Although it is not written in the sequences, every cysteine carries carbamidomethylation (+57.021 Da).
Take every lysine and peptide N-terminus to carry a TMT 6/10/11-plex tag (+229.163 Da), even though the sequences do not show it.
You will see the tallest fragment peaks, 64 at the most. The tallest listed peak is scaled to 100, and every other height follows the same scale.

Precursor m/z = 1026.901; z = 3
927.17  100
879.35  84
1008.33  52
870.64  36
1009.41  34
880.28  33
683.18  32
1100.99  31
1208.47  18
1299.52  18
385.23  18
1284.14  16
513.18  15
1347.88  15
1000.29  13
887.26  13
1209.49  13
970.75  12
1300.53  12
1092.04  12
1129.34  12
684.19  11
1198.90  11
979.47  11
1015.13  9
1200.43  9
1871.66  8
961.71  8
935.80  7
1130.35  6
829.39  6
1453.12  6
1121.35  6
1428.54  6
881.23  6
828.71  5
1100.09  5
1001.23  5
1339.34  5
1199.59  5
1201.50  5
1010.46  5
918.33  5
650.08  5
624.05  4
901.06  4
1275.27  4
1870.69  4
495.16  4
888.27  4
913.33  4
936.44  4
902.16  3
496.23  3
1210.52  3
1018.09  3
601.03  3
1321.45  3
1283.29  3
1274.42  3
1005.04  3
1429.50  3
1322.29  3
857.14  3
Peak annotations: 385.23 = y3 +PIR, 513.18 = y4 +Q, 683.18 = y6 +GL, 879.35 = y8 +PV, 1008.33 = y9 +E, 1121.35 = y10 +I, 1208.47 = y11 +S, 1321.45 = y12 +L, 887.26 = b7, 1000.29 = b8 +L, 1129.34 = b9 +E, 1200.43 = b10 +A, 1299.52 = b11 +V, 1428.54 = b12 +E, 828.71 = b14 2+ +NN, 1870.69 = b16 +TL, 935.80 = b16 2+, 979.47 = b17 2+ +S, 1100.99 = b19 2+ +IE, 1198.90 = b21 2+ +PV, 1284.14 = b23 2+ +GL, 1347.88 = b24 2+ +Q, 1453.12 = b26 2+ +PI, 495.16 = y4-H2O, 927.17 = b16-H2O 2+, 970.75 = b17-H2O 2+ or b17-NH3 2+, 1092.04 = b19-NH3 2+ or b19-H2O 2+, 684.19 = y6 M+1, 880.28 = y8 M+1, 888.27 = b7 M+1, 1001.23 = b8 M+1, 1009.41 = y9 M+1, 1130.35 = b9 M+1, 1201.50 = b10 M+1, 1209.49 = y11 M+1, 1300.53 = b11 M+1, 1322.29 = y12 M+1, 1429.50 = b12 M+1
What it could be:
  SELASAVLEAVENNTLSIEPVGLQPIR | very high
Modified residues: only the fixed ones; Chemical formula: C132[13C]4H229N34[15N]O45; Matched intensity: 81%; Cleavages seen: 16 of 26; Protein: Rab-3A-interacting protein (Rab3ip, Q68EF0); Protein positions: 306-332; Protein's organism: Mus musculus; Order not fixed by the main ion series: S1-V7, P20-V21, G22-L23, P25-I26

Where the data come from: Taxonomy: Mus musculus. The digest was prepared with trypsin. Fragmentation method: CID. Fragments were measured at unit resolution, so match them within 0.5 m/z.